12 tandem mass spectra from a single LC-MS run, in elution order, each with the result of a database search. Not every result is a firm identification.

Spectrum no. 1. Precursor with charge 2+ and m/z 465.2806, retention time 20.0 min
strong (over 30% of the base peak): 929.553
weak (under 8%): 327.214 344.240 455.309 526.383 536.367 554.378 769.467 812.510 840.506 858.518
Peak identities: 327.214: b3 +RVA | 455.309: b4 +K | 554.378: b5 +V | 769.467: b8 +TGG | 840.506: b9 +A | 536.367: b5-H2O | 526.383: a5 | 812.510: a9 | 929.553: precursor
Likeliest peptide: RVAKVTGGAA
Chance of being right: 90%
Close rivals: none
Elemental formula: C39H72N14O12
Monoisotopic mass: 928.5454 Da
Precursor error: +1.3 ppm
Protein match: Large ribosomal subunit protein uL29 (RPL35, P42766)

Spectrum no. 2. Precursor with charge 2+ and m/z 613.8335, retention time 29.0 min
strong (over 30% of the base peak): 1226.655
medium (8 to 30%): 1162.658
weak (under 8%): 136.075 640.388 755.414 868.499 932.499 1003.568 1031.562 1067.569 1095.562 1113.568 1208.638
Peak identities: 932.499: b8 | 1095.562: b9 +Y | 640.388: b6-CH4SO | 755.414: b7-CH4SO | 868.499: b8-CH4SO | 1031.562: b9-CH4SO | 1067.569: a9 | 1226.655: precursor | 136.075: Imm-Y
Likeliest peptide: RM(ox)SGKKDLYL
Chance of being right: 60%
Close rivals: something unlisted [40%]

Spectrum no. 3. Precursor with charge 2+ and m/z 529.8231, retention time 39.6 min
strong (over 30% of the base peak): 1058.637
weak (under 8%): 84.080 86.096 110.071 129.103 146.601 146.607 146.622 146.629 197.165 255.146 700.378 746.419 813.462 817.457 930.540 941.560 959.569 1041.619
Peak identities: 255.146: y2 +HV | 746.419: y6 | 817.457: y7 +A | 930.540: y8 +L | 941.560: b8 | 1058.637: precursor | 84.080: Imm-K-NH3 | 86.096: Imm-L/I | 110.071: Imm-H
Likeliest peptide: KLASKYLHV
Chance of being right: 90%
Close rivals: none
Elemental formula: C50H83N13O12
Monoisotopic mass: 1057.6284 Da
Precursor error: +3.0 ppm
Protein match: Sorting nexin-2 (SNX2, O60749)

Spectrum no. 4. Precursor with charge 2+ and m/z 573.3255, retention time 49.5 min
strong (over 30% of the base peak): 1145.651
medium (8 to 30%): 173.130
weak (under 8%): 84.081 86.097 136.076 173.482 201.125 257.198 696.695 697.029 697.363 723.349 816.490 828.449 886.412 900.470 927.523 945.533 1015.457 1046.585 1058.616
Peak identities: 816.490: y7 | 945.533: y8 +E | 1058.616: y9 +L | 201.125: b2 +SL | 900.470: b8 | 927.523: y8-H2O | 173.130: a2 | 1145.651: precursor | 84.081: Imm-K-NH3 | 86.097: Imm-L/I
Likeliest peptide: SLEDLKVDKV
Chance of being right: 90%
Close rivals: none
Elemental formula: C50H88N12O18
Monoisotopic mass: 1144.6340 Da
Precursor error: +2.2 ppm
Protein match: Syntenin-1 (SDCBP, O00560)

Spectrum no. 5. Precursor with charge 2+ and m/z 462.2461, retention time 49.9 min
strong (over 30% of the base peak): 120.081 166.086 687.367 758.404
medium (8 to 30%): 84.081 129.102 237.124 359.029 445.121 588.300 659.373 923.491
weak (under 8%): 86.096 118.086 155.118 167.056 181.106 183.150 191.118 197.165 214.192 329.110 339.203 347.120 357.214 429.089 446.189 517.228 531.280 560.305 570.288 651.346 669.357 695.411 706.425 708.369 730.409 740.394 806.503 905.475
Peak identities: 166.086: y1 +F | 237.124: y2 +A | 357.214: b3 +KLD | 531.280: b5 +SS | 588.300: b6 +G | 687.367: b7 +V | 758.404: b8 +A | 339.203: b3-H2O | 570.288: b6-H2O | 669.357: b7-H2O | 740.394: b8-H2O | 214.192: a2 | 560.305: a6 | 659.373: a7 | 730.409: a8 | 923.491: precursor | 347.120: internal-DSSG | 84.081: Imm-K-NH3 | 86.096: Imm-L/I | 120.081: Imm-F
Likeliest peptide: KLDSSGVAF
Chance of being right: 99%
Close rivals: none
Elemental formula: C41H66N10O14
Monoisotopic mass: 922.4760 Da
Precursor error: +1.8 ppm
Protein match: Menin (MEN1, O00255)

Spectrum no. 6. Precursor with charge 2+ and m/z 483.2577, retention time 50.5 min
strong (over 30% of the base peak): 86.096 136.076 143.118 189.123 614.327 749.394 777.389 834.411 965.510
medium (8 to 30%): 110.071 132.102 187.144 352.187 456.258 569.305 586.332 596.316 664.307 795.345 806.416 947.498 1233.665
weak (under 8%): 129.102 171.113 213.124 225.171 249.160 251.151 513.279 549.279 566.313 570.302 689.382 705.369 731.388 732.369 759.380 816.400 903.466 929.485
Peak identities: 132.102: y1 +I | 189.123: y2 +G | 352.187: y3 +Y | 456.258: b4 | 513.279: b5 +G | 614.327: b6 +T | 777.389: b7 +Y | 834.411: b8 +G | 171.113: y2-H2O | 596.316: b6-H2O | 759.380: b7-H2O | 816.400: b8-H2O | 586.332: a6 | 749.394: a7 | 806.416: a8 | 965.510: precursor | 86.096: Imm-L/I | 136.076: Imm-Y
Likeliest peptide: RIGEGTYGI
Chance of being right: 99%
Close rivals: none
Elemental formula: C42H68N12O14
Monoisotopic mass: 964.4978 Da
Precursor error: +3.2 ppm
Protein match: Cyclin-dependent kinase 10 (CDK10, Q15131)

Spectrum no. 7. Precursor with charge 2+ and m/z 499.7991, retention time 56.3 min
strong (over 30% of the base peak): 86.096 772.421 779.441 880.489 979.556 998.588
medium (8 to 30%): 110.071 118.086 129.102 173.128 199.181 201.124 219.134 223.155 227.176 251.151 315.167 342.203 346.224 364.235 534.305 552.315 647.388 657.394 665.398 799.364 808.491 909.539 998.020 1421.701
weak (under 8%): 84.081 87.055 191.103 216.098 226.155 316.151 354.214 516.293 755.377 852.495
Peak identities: 219.134: y2 +SI | 657.394: y6 | 772.421: y7 +D | 227.176: b2 +LL | 342.203: b3 +D | 201.124: y2-H2O | 199.181: a2 | 998.588: precursor | 84.081: Imm-K-NH3 | 86.096: Imm-L/I | 87.055: Imm-N
Likeliest peptide: LLDPNVKSI
Chance of being right: 55%
Close rivals: LLDPKQLTA [10%]; something unlisted [35%]
The evidence is split between these peptides.
Apparently also in the isolation window: HLISTINTV [z=2] - 118.086: y1 | 251.151: b2 | 364.235: b3 | 552.315: b5 | 665.398: b6 | 779.441: b7 | 880.489: b8

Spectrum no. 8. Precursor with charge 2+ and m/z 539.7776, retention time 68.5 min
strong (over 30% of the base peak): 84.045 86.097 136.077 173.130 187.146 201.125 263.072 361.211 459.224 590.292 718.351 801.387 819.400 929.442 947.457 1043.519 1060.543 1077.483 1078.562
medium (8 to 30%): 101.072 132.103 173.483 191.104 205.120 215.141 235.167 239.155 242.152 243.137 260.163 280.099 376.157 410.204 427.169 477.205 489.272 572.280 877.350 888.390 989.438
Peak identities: 132.103: y1 +L | 260.163: y2 +Q | 361.211: y3 +T | 489.272: y4 +Q | 215.141: b2 +TI | 477.205: b4 +M(ox)D | 590.292: b5 +L | 718.351: b6 +Q | 819.400: b7 +T | 947.457: b8 +Q | 242.152: y2-H2O | 243.137: y2-NH3 | 572.280: b5-H2O | 801.387: b7-H2O | 929.442: b8-H2O | 187.146: a2 | 1078.562: precursor | 263.072: internal-M(ox)D | 376.157: internal-IM(ox)D | 84.045: Imm-Q-NH3 | 86.097: Imm-L/I | 101.072: Imm-Q
Likeliest peptide: TIM(ox)DLQTQL
Chance of being right: 99%
Close rivals: none
Elemental formula: C45H79N11O17S
Monoisotopic mass: 1077.5376 Da
Precursor error: +2.8 ppm
Protein match: ELKS/Rab6-interacting/CAST family member 1 (ERC1, Q8IUD2)

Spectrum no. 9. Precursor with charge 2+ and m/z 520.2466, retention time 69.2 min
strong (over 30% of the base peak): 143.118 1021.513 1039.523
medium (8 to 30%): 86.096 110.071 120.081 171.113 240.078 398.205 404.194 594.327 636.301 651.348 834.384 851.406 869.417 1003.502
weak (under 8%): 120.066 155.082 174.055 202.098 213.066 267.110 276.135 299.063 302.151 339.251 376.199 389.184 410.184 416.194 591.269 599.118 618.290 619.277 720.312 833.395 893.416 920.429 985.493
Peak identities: 120.066: y1 +T | 636.301: y6 | 276.135: b3 +GAF | 404.194: b5 +GA | 920.429: b10 | 618.290: y6-H2O | 619.277: y6-NH3 | 893.416: y9-H2O | 376.199: a5 | 120.081: Imm-F
Likeliest peptide: GAFGAPGFNTT
Chance of being right: 90%
Close rivals: none
Elemental formula: C47H66N12O15
Monoisotopic mass: 1038.4771 Da
Precursor error: +1.5 ppm
Protein match: Nuclear pore complex protein Nup98-Nup96 (NUP98, P52948)

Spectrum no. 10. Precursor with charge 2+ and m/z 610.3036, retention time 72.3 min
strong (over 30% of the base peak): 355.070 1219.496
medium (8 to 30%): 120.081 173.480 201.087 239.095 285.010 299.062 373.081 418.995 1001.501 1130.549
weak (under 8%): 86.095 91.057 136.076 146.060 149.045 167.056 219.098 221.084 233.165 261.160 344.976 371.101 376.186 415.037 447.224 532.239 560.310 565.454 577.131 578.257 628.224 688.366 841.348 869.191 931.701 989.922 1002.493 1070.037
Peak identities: 219.098: y2 +EA | 532.239: y5 +NQA | 261.160: b2 +FL | 376.186: b3 +D | 447.224: b4 +A | 560.310: b5 +L | 688.366: b6 +Q | 1001.501: b9 +NQA | 1130.549: b10 +E | 201.087: y2-H2O | 233.165: a2 | 86.095: Imm-L/I | 120.081: Imm-F
Likeliest peptide: FLDALQNQAEA
Chance of being right: 99%
Close rivals: none
Elemental formula: C53H82N14O19
Monoisotopic mass: 1218.5881 Da
Precursor error: +3.8 ppm
Protein match: Heat shock protein 75 kDa, mitochondrial (TRAP1, Q12931)

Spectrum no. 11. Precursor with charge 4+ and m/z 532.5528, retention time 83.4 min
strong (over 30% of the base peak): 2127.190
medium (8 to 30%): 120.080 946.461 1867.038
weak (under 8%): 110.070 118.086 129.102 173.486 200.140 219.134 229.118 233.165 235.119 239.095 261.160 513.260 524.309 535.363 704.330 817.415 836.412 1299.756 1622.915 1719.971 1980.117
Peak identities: 118.086: y1 +V | 1299.756: y12 | 1622.915: y15 +HSV | 1719.971: y16 +P | 1867.038: y17 +F | 1980.117: y18 +L | 261.160: b2 +FL | 233.165: a2 | 2127.190: precursor | 110.070: Imm-H | 120.080: Imm-F
Likeliest peptide: FLFPHSVLVDDDGIKVVKV
Chance of being right: 90%
Close rivals: none
Elemental formula: C101H159N23O27
Monoisotopic mass: 2126.1776 Da
Precursor error: +2.1 ppm
Protein match: Transmembrane protein 106C (TMEM106C, Q9BVX2)

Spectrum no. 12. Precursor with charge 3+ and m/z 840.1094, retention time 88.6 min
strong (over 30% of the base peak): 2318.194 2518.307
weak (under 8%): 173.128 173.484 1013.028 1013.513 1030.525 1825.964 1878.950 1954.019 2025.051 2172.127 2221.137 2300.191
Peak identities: 1030.525: y8 | 2025.051: y18 | 1013.028: y18^2 | 2221.137: y20 +PV | 2318.194: y21 +P | 1013.513: y8-NH3 | 2300.191: y21-H2O | 173.128: a2 | 2518.307: precursor
Likeliest peptide: SLPPVFTSGLSSTTLPRFHQAFQ
Chance of being right: 60%
Close rivals: something unlisted [40%]

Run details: The sample originates from Homo sapiens. The sample: run type: fraction series; strain: SK-N-MC expressing HLA-A*02:01; material: cells; health: Ewing sarcoma; treatment: untreated; extract: HLA class I peptides (bb7.2 immunoprecipitation); fraction: 8. These peptides were analyzed without prior protease digestion. The spectra were recorded on Orbitrap Fusion.